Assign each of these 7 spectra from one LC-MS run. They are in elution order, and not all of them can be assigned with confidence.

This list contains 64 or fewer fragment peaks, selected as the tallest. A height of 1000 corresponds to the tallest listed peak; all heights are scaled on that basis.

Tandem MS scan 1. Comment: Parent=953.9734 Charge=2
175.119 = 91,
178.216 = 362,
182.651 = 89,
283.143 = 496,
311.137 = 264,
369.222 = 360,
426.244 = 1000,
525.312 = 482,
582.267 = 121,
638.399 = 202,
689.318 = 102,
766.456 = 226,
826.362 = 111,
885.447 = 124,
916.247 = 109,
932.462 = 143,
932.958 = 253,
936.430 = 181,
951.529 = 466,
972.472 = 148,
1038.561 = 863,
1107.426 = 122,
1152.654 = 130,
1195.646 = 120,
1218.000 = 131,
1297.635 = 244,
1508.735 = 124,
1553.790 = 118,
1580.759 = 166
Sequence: FYAGGSERSGQ[+0.9840]QIVGPPR
Confidence in the match: favoured
Not ruled out: FYAGGSERSGQQ[+0.9840]IVGPPR [outside chance]
Species: Homo sapiens
Measured neutral mass: 1905.932 Da
Explained peaks for the leading candidate: {"y(1)": 175.12, "a(2)": 283.14, "b(2)": 311.14, "y(3)": 369.22, "y(4)": 426.24, "y(5)": 525.31, "y(6)": 638.40, "y(7)": 766.46, "y(11)": 1195.65, "y(15)-NH3": 1508.74}

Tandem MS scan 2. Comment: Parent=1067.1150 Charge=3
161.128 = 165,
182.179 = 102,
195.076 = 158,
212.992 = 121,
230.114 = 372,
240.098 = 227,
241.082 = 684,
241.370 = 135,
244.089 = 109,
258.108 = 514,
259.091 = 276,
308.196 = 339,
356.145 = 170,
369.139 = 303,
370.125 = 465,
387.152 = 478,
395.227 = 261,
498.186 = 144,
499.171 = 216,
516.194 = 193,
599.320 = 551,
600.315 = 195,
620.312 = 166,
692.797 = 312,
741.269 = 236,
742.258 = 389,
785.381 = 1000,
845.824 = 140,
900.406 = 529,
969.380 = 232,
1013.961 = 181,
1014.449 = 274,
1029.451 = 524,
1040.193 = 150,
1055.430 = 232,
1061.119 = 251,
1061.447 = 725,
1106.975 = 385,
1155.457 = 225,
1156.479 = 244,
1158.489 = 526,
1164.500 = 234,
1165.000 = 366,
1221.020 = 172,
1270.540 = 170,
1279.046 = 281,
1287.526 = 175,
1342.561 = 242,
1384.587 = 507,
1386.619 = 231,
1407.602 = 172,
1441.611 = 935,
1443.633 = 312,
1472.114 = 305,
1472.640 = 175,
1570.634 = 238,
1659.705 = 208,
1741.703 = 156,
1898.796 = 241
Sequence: none found
Measured neutral mass: 3198.323 Da

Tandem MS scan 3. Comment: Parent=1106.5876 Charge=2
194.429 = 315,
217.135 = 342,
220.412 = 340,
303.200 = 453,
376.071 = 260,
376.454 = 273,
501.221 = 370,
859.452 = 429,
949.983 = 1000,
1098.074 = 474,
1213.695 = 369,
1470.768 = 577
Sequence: EIEELKQELIQAEIQN[+0.9840]GVK
Confidence in the match: probable
Species: Homo sapiens
Measured neutral mass: 2211.161 Da
Explained peaks: {"y(3)": 303.20, "b(4)": 501.22, "y(8)": 859.45, "parent-NH3²⁺": 1098.07, "y(11)": 1213.70, "y(13)": 1470.77}

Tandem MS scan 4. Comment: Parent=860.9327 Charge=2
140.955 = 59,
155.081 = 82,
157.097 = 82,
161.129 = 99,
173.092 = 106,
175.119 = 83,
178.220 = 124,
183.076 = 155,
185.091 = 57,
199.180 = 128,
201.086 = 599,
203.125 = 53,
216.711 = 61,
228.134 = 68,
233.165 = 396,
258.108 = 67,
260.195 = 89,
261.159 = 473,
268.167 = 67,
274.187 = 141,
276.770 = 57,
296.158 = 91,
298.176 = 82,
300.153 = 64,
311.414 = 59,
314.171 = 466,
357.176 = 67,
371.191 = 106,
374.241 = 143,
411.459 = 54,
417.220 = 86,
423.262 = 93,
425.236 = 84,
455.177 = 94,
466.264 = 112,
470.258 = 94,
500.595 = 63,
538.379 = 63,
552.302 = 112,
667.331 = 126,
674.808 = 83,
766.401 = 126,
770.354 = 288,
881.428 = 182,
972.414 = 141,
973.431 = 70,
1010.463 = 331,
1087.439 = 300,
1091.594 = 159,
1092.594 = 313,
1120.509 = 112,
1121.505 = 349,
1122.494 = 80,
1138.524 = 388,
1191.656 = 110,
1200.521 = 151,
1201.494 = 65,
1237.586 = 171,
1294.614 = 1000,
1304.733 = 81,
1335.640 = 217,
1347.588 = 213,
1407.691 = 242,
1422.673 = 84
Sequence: unknown
Measured neutral mass: 1719.851 Da

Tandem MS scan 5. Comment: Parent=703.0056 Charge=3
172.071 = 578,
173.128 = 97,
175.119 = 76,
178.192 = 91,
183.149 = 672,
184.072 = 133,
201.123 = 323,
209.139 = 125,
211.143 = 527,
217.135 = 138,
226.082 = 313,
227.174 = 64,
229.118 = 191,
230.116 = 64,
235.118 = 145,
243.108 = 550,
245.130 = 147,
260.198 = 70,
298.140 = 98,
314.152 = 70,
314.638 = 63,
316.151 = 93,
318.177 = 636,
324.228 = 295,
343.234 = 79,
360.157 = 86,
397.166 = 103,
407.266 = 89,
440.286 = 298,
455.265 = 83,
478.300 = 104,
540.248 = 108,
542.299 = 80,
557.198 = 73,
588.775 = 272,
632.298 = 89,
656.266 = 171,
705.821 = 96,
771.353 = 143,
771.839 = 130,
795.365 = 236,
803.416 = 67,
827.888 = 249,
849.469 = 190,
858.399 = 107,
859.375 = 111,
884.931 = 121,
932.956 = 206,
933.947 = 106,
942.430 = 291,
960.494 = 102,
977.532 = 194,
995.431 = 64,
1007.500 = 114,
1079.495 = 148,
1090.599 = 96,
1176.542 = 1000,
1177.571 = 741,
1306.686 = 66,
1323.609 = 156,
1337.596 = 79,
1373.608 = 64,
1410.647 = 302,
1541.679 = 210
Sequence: NGAPIIMSFPHFYQADE[+14.0157]R
Confidence in the match: probable
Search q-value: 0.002
Species: Homo sapiens
Measured neutral mass: 2105.995 Da
Explained peaks: {"b(2)": 172.07, "y(1)": 175.12, "int PI-CO": 183.15, "int PI": 211.14, "int IM-CO": 217.14, "b(3)-NH3": 226.08, "int II": 227.17, "int PH": 235.12, "b(3)": 243.11, "int IM": 245.13, "y(2)": 318.18, "int PII": 324.23, "int PIIM": 455.27, "y(8)²⁺": 540.25, "int PIIMS": 542.30, "y(9)²⁺": 588.78, "y(5)": 632.30, "y(11)²⁺": 705.82, "y(6)": 795.37, "y(13)²⁺": 827.89, "y(15)²⁺": 932.96, "y(7)": 942.43, "y(8)": 1079.50, "y(9)": 1176.54, "y(10)": 1323.61, "y(11)": 1410.65, "y(12)": 1541.68}

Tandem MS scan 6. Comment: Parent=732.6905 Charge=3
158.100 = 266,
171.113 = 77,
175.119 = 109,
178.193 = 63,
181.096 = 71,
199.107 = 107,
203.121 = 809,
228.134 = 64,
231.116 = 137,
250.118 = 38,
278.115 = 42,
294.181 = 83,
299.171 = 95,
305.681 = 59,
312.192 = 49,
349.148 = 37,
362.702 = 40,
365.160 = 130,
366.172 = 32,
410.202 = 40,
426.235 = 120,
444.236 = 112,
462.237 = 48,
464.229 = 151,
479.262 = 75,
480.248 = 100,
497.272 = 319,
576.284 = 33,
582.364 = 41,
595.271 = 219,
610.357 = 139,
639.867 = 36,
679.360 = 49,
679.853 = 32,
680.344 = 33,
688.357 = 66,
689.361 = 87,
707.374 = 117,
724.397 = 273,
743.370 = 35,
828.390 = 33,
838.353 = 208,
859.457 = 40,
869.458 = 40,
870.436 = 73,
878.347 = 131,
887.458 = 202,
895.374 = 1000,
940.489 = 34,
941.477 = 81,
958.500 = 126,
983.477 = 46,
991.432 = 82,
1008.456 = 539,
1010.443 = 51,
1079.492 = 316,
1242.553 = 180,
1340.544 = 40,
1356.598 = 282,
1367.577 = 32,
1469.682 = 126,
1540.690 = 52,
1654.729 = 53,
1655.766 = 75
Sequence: MVPTINAINYALGNEM[+15.9949]VC[+71.0371]R
Confidence in the match: favoured
Measured neutral mass: 2195.050 Da
Explained peaks: {"int LG": 171.11, "y(1)": 175.12, "int PT-H2O": 181.10, "int PT": 199.11, "a(2)": 203.12, "int IN": 228.13, "b(2)": 231.12, "int NY-CO": 250.12, "int NY": 278.12, "int PTI-H2O": 294.18, "int INA": 299.17, "int PTI": 312.19, "int NYA": 349.15, "int PTIN": 426.24, "int AINY": 462.24, "int PTINA": 497.27, "y(4)": 595.27, "int PTINAI": 610.36, "y(6)": 838.35, "y(7)-NH3": 878.35, "y(7)": 895.37, "y(17)²⁺": 983.48, "y(8)-NH3": 991.43, "y(8)": 1008.46, "y(9)": 1079.49, "y(10)": 1242.55, "y(11)": 1356.60, "y(12)": 1469.68}

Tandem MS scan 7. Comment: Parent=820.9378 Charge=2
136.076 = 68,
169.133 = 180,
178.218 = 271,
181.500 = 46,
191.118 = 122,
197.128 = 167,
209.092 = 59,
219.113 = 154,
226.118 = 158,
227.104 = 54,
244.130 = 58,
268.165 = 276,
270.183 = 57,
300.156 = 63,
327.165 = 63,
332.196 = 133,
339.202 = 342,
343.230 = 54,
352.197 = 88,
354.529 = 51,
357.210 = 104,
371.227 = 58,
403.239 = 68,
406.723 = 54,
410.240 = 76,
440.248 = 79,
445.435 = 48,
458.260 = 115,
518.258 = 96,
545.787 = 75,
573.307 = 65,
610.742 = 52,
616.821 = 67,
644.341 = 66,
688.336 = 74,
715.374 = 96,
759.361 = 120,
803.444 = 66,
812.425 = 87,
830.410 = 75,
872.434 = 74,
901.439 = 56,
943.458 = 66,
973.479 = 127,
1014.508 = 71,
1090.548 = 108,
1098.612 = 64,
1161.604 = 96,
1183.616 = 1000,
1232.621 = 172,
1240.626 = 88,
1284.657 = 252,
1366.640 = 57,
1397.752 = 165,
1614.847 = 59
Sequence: DKLTPITIFMEYR[+14.0157]
Confidence in the match: favoured
Not ruled out: DKLTPITIFME[+14.0157]YR [outside chance]
Too few site-determining ions to place the modification firmly.
Species: Homo sapiens
Measured neutral mass: 1639.861 Da
Explained peaks for the leading candidate: {"imm(Y)": 136.08, "b(2)-H2O": 226.12, "b(2)-NH3": 227.10, "b(2)": 244.13, "b(3)-H2O": 339.20, "y(2)": 352.20, "b(3)": 357.21, "b(4)-H2O": 440.25, "b(4)": 458.26, "y(5)": 759.36, "parent-NH3²⁺": 812.43, "y(6)": 872.43, "y(7)": 973.48, "y(9)": 1183.62, "y(10)": 1284.66, "y(11)": 1397.75}

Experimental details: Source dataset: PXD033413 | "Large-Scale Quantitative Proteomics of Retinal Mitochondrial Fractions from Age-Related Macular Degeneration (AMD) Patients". Taxon: Homo sapiens. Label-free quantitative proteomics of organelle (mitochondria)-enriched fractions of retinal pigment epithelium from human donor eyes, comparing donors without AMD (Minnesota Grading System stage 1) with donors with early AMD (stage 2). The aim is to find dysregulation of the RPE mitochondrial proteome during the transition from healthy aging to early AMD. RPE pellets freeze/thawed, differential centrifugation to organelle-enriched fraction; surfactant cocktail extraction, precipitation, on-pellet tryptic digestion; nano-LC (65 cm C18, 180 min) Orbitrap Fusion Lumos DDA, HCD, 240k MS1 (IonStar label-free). Sample conditions: material: retinal pigment epithelium, organelle-enriched fraction; clinical group: early AMD (Minnesota Grading System stage 2). The digest was prepared with trypsin. The mass spectrometer used for acquisition was Orbitrap Fusion Lumos.